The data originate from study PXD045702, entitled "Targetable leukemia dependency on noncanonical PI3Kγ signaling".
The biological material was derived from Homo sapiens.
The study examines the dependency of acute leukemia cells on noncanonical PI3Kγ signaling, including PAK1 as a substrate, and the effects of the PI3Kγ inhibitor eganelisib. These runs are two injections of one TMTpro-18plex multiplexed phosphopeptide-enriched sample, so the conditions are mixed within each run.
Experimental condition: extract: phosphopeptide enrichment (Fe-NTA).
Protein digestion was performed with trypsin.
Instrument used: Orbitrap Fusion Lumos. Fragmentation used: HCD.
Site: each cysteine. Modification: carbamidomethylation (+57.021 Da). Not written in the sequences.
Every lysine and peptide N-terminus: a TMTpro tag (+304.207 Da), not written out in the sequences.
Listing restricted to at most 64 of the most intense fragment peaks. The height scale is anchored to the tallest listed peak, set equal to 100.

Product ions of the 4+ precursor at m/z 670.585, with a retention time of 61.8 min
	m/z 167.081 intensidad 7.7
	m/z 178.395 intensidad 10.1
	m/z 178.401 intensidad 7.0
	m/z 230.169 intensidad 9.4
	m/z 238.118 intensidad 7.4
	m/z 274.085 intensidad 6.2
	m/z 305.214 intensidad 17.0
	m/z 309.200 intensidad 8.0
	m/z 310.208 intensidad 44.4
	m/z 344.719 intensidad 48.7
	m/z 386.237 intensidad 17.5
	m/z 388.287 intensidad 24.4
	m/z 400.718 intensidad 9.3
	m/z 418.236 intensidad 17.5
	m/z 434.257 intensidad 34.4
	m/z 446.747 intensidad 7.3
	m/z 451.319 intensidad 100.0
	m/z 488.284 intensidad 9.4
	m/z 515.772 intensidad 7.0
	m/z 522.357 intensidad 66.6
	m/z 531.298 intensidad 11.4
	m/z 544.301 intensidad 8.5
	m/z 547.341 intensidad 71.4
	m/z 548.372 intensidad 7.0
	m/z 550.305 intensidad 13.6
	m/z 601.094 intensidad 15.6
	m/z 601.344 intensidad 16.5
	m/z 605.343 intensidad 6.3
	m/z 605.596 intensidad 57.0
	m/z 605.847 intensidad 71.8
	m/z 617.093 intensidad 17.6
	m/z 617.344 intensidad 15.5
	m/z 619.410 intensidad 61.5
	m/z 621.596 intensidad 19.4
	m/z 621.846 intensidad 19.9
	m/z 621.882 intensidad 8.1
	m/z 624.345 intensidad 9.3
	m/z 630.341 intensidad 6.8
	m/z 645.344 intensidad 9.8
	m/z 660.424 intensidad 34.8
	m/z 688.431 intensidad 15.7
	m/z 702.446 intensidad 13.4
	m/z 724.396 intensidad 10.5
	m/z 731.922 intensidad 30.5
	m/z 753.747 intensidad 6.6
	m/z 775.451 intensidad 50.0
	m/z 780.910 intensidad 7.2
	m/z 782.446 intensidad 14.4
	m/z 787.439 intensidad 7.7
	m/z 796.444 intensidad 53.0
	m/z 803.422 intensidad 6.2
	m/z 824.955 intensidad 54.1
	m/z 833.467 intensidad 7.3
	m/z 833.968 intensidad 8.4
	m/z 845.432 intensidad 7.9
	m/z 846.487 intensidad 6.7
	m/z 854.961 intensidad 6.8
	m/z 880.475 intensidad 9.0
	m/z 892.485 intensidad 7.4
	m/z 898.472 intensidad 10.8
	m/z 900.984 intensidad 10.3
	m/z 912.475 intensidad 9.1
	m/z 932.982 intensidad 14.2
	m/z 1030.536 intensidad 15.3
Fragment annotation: 305.214 is cleaved tag, 310.208 is y3++, 344.719 is y4-H3PO4++, 418.236 is y5-H3PO4++, 434.257 is b1+, 446.747 is y6-H3PO4++, 451.319 is y1+, 522.357 is y2+, 547.341 is b2+, 619.410 is y3+, 660.424 is b3+, 688.431 is y4-H3PO4+, 731.922 is b8-H3PO4++, 775.451 is b4+, 780.910 is b8++, 796.444 is b9-H3PO4++, 824.955 is b10-H3PO4++, 845.432 is b9++, 846.487 is b5+, 892.485 is y6-H3PO4+, 898.472 is b11-H3PO4++, 1030.536 is b7-H3PO4+
Candidate peptides:
1. EIIDAS[+79.9663]DKEGM[+15.9949]S[+79.9663]PAK - near certain, 99%
Elemental formula: C90[13C]21H188N20[15N]6O42P2S
Monoisotopic mass: 2678.3097 Da
Backbone bonds with an ion: 10 of 14
Protein match: Serine/threonine-protein kinase PRP4 homolog (PRP4K, Q13523)
Protein positions: 82-96
Residues the ladder does not order: S6-K8, G10-S12